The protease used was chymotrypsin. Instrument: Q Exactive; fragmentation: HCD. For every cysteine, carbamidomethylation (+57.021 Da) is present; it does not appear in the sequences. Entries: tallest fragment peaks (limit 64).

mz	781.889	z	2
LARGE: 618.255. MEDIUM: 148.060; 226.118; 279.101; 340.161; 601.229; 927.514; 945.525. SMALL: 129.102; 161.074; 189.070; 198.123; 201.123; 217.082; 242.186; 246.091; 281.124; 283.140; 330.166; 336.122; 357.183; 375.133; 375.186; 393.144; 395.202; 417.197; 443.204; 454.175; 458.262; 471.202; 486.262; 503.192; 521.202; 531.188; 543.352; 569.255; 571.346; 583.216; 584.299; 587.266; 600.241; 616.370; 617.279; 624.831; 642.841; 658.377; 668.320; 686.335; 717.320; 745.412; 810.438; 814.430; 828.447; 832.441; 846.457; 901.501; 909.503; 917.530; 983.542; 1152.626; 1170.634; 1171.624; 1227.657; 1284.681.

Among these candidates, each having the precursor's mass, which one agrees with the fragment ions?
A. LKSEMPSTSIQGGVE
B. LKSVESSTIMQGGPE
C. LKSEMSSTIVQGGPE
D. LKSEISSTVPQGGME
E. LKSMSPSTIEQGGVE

Choice D, LKSEISSTVPQGGME. Matched ions (b and y): 3 for A, 5 for B, 3 for C, 18 for D and 3 for E.

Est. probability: 99%
Peak identities: 618.255: y6 | 945.525: b9 | 226.118: int(PQ) | 927.514: b9-H2O | 279.101: y2 | 148.060: y1 | 601.229: y6-NH3 | 340.161: int(PQGG) | 471.202: int(PQGGM) | 283.140: int(PQG) | 571.346: b5 | 1284.681: b13 | 717.320: y7 | 393.144: y4 | 846.457: b8 | 246.091: int(GGM) | 600.241: y6-H2O | 1170.634: b11 | 458.262: b4 | 917.530: a9 | 521.202: y5 | 242.186: b2 | 828.447: b8-H2O | 658.377: b6 | 330.166: int(SEI) | 745.412: b7 | 198.123: int(PQ-CO) | 189.070: int(GM) | 503.192: y5-H2O | 217.082: int(SE) | 161.074: int(GM-CO) | 543.352: a5 | 1227.657: b12 | 201.123: int(IS) | 375.133: y4-H2O | 336.122: y3 | 1152.626: b11-H2O | 642.841: b13++ | 417.197: int(SEIS) | 375.186: int(SSTV)